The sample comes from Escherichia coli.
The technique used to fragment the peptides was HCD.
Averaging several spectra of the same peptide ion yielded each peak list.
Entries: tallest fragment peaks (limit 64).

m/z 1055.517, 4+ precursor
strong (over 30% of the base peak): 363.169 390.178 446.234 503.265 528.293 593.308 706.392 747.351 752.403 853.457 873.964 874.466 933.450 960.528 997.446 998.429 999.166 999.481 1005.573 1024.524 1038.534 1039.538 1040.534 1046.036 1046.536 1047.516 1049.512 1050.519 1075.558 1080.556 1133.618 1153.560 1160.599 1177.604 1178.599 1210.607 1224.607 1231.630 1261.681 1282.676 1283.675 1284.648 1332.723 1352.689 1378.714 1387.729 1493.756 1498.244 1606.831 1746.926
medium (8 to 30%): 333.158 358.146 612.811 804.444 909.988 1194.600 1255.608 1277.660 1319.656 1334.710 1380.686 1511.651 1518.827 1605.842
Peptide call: KYM(ox)LSLTWNAPMEAFTEKDQFFHGVGVDGVYLPFHK (0.90)
Mods: oxidation on M3
Chemical formula: C198H284N46O53S2
Calculated monoisotopic mass: 4218.0383 Da
Cleavages seen: 14 of 35
From protein: NADPH:quinone oxidoreductase MdaB (mdaB, P0AEY5)
Protein positions: 118-153
Taxon: Escherichia coli
Interpreted peaks:
528.29	y4
1231.63	y11
1224.61	b10
1498.24	y26 2+
960.53	y8
1040.53	b8 isotope
1387.73	y13
853.46	b7
1039.54	b8
1153.56	b9
999.17	y26 3+
1160.60	b10-CH4SO
1210.61	y21 2+
1075.56	y9
752.40	b6
612.81	b10 2+
804.44	y6
1319.66	y23 2+
909.99	y16 2+
358.15	internal PME